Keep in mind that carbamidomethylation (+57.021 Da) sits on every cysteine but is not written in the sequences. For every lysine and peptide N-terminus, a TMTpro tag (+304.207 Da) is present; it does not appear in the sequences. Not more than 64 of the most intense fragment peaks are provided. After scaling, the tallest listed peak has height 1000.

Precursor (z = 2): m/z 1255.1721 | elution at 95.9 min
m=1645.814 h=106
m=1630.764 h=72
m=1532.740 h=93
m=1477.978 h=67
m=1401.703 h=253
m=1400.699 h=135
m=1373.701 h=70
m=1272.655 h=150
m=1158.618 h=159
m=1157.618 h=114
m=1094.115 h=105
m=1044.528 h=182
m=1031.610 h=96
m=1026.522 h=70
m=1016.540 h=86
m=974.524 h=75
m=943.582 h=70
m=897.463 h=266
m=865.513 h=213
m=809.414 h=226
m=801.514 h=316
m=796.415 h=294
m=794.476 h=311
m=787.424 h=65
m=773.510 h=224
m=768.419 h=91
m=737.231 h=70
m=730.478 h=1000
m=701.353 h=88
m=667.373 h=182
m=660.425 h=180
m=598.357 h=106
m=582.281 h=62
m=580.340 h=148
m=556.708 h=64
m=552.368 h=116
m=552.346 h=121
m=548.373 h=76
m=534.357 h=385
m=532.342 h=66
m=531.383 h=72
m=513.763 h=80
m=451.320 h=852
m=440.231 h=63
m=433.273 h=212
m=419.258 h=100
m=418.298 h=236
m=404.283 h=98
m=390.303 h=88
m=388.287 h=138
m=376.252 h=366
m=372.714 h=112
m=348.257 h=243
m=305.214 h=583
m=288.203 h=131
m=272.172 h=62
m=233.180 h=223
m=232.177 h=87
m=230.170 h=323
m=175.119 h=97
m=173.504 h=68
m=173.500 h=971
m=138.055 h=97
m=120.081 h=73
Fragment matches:
451.320 y1
598.357 y2
794.476 y4
865.513 y5
376.252 b1
433.273 b2
580.340 b3
667.373 b4
796.415 b5
897.463 b6
1044.528 b7
1157.618 b8
1400.699 b10
534.357 y2-CH4SO
730.478 y4-CH4SO
801.514 y5-CH4SO
1026.522 b7-H2O
348.257 a1
552.346 a3
768.419 a5
1016.540 a7
120.081 immonium F
305.214 tag ion
1158.618 b8 isotope
Best hit: AGFSETFLNEMIAPVM(+15.99)K
Match confidence: 99%
Modifications: oxidation on M16
Molecular formula: C101[13C]14H183N21[15N]4O32S2
Calculated monoisotopic mass: 2508.3253 Da
Mass error: +1.7 ppm
Intensity explained: 54%
Bond coverage: 13 of 16
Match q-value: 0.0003
Source protein: Prenylcysteine oxidase 1 (Pcyox1, Q99ML5)
Position in protein: 206-222
Organism: Rattus norvegicus
Neutral mass: 2508.330 Da
Order taken from the database: N9-E10, M11-I12, P14-V15

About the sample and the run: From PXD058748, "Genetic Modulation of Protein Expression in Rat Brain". The sample was obtained from Rattus norvegicus. Conditions of this sample: material: whole brain. The peptides result from digestion with trypsin. For these measurements the instrument was Orbitrap Fusion and fragmentation was done by HCD.